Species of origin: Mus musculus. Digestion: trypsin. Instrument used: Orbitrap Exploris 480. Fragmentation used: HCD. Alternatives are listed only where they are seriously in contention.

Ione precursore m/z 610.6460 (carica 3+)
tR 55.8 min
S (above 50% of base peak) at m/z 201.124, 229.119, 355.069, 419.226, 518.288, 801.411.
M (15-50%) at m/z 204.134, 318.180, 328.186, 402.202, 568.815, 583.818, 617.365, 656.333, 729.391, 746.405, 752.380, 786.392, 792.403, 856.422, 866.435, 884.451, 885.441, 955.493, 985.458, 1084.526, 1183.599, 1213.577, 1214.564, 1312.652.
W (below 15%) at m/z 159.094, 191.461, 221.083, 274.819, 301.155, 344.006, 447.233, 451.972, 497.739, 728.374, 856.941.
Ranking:
#1 VEVVRDGEAEEVVTNGK [99%]
Chemical formula: C76H128N22O30
Calculated mass: 1828.9167 Da
Matched intensity: 65%
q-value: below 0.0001
Protein match: Protein-arginine deiminase type-2 (Padi2, Q08642)
Protein's organism: Mus musculus
Measured neutral mass: 1828.916 Da
Order taken from the database: V1-E2, V4-E8, G16-K17
Assignments:
- a2, 201.124
- y2, 204.134
- b2, 229.119
- y3-NH3, 301.155
- y3, 318.180
- b3, 328.186
- y4-NH3, 402.202
- y4, 419.226
- y5, 518.288
- y6, 617.365
- y7-NH3, 729.391
- y7, 746.405
- y15-H2O^2, 792.403
- y15^2, 801.411
- y16-H2O^2, 856.941
- b8-H2O, 866.435
- b8, 884.451
- b9, 955.493
- b10, 1084.526
- b11, 1213.577
- b12, 1312.652